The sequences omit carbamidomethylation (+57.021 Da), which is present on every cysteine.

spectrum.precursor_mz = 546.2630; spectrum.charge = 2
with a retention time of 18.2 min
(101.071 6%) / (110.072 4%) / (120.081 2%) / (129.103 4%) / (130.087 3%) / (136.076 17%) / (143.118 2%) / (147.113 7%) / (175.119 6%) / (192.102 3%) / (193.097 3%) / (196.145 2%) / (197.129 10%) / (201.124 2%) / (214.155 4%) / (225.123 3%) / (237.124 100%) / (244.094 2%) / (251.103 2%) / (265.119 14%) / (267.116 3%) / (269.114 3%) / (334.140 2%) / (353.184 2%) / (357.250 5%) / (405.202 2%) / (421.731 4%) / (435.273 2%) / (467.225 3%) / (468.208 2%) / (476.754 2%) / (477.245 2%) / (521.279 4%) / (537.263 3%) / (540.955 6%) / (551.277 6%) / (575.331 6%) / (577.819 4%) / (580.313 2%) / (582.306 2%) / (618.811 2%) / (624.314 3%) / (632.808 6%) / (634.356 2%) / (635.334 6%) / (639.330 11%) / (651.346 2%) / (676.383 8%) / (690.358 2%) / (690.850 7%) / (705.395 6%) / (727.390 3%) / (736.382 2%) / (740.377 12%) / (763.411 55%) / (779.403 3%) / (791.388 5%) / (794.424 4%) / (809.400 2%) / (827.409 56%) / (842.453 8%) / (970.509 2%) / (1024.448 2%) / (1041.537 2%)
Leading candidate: TYSTGM[Oxidation]FLR (confidence 0.99)
Modifications: oxidation on M6; Chemical formula: C48H74N12O15S; Calculated monoisotopic mass: 1090.5117 Da; Mass error: -0.3 ppm; Matched intensity: 64%; Bonds covered: 6 of 8; Protein: Lipopolysaccharide/O-antigen transport protein (VC_0247, Q9KVA2); Organism: Vibrio cholerae; Neutral mass: 1090.511 Da
Matched peaks: 175.119: y1; 435.273: y3; 582.306: y4; 639.330: y5; 740.377: y6; 827.409: y7; 265.119: b2; 575.331: y5-CH4SO; 676.383: y6-CH4SO; 763.411: y7-CH4SO; 809.400: y7-H2O; 405.202: y7-H2O++; 334.140: b3-H2O; 237.124: a2; 537.263: precursor-H2O++; 251.103: YS internal; 120.081: imm F; 136.076: imm Y
Another precursor seems to contribute: QLQDLAQHANYPIK, 3+, precursor 546.96. Ions: 147.113: y1; 357.250: y3; 634.356: y5; 705.395: y6; 842.453: y7; 970.509: y8

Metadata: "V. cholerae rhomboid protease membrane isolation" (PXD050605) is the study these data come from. The material is from Vibrio cholerae O1 biovar El Tor str. N16961. Digestion protease: trypsin. Run on Orbitrap Fusion Lumos.